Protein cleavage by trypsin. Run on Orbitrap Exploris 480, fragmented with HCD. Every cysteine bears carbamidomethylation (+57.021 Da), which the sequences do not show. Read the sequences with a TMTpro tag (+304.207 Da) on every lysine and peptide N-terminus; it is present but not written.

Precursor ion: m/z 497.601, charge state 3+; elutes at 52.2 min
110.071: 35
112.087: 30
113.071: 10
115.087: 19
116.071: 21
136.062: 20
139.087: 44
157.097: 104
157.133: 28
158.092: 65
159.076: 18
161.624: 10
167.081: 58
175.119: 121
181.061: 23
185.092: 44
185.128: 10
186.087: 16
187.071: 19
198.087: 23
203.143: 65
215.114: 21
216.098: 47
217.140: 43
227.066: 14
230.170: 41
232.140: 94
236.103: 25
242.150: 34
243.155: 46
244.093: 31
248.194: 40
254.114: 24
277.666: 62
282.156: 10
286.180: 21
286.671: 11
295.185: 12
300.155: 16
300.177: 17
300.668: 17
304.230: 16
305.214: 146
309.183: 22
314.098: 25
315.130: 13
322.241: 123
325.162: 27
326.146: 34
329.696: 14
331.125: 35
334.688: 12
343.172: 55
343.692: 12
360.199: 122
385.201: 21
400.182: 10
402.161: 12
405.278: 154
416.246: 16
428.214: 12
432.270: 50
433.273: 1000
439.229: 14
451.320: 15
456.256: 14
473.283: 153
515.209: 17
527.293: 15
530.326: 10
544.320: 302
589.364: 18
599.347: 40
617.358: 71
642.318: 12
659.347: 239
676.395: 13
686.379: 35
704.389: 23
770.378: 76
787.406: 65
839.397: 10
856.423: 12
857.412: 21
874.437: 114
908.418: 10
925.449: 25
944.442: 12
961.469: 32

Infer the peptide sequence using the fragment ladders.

Taking the precursor at m/z 497.601 with its charge of 3+, we get a neutral mass of 1489.781 Da.

y series, read from the C-terminus, beginning at water plus a proton (19.018):
y1 175.119: +156.101 = R
y2 232.140: +57.021 = G
y3 360.199: +128.059 = Q
y4 473.283: +113.084 = L/I
y5 544.320: +71.037 = A
y6 659.347: +115.027 = D
y7 787.406: +128.059 = Q
y8 874.437: +87.031 = S
y9 961.469: +87.032 = S
Subtract the last y ion from the whole peptide (MH+): 529.32 = a gap that fits P + Q, after taking off the terminal +304.21 (order open)

b-ion series, N-terminus onward, starting at 1.007 (a proton):
b1 433.273: +432.266 = Q with the terminal +304.21
b2 530.326: +97.053 = P
b3 617.358: +87.032 = S
b4 704.389: +87.031 = S

Peptide match QPSSQDALQGR; calc. mass 1489.781 Da. Note that the steps do not separate L from I.

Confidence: 0.99
Labelled peaks: 112.087 imm. R-NH3; 157.097 internal PS-CO; 157.133 internal AL-CO; 158.092 y1-NH3; 159.076 internal DA-CO; 167.081 internal PS-H2O; 175.119 y1; 185.092 internal PS; 185.128 internal AL; 186.087 internal QG; 187.071 internal DA; 198.087 internal SQ-H2O; 215.114 y2-NH3; 216.098 internal SQ; 232.140 y2; 242.150 internal LQ; 244.093 internal QD; 300.155 internal DAL; 305.214 cleaved tag; 315.130 internal QDA; 331.125 internal SQD; 343.172 y3-NH3; 360.199 y3; 385.201 y7-H2O++; 400.182 internal PSSQ; 402.161 internal SQDA; 405.278 a1; 428.214 internal QDAL; 433.273 b1; 456.256 y4-NH3; 473.283 y4; 515.209 internal PSSQD; 527.293 y5-NH3; 530.326 b2; 544.320 y5; 589.364 a3; 599.347 b3-H2O; 617.358 b3; 642.318 y6-NH3; 659.347 y6; 676.395 a4; 686.379 b4-H2O; 704.389 b4; 770.378 y7-NH3; 787.406 y7; 856.423 y8-H2O; 857.412 y8-NH3; 874.437 y8; 944.442 y9-NH3; 961.469 y9